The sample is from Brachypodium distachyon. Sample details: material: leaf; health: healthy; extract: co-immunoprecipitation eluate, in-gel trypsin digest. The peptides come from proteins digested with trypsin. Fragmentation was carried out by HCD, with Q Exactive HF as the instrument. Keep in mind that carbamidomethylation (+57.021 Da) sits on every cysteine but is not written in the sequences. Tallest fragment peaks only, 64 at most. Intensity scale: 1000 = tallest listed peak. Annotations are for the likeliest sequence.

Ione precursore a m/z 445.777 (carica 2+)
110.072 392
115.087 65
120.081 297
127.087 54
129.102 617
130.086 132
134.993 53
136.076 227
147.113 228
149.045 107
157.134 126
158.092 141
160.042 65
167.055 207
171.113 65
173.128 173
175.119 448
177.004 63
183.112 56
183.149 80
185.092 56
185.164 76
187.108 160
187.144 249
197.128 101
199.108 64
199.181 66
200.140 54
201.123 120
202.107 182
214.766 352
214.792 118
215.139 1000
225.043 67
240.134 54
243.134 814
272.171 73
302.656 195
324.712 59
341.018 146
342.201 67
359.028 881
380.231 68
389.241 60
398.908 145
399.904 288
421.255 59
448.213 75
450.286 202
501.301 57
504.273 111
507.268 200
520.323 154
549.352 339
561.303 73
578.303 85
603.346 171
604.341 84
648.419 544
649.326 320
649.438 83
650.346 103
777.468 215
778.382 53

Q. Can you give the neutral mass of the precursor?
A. 889.539 Da, found by subtracting 1.00728 from the m/z and multiplying the difference by 2.

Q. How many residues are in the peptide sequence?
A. 7 residues.

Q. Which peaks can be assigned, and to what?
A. {"y1 +K": 147.11, "y3 +FR": 450.29, "y4 +V": 549.35, "y5 +V": 648.42, "y5++": 324.71, "y6 +E": 777.47, "y6++": 389.24, "b2 +LE": 243.13, "b3 +V": 342.20, "y1-H2O": 129.10, "y1-NH3": 130.09, "y6-H2O++": 380.23, "a2": 215.14, "imm. F": 120.08}

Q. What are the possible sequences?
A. LEVVFRK [98%]

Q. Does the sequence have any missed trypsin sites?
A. n = 1; after R6.

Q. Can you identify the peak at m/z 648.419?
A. The peak at m/z 648.419 comes from y5, that is, the last 5 residues (VVFRK), charge 1+.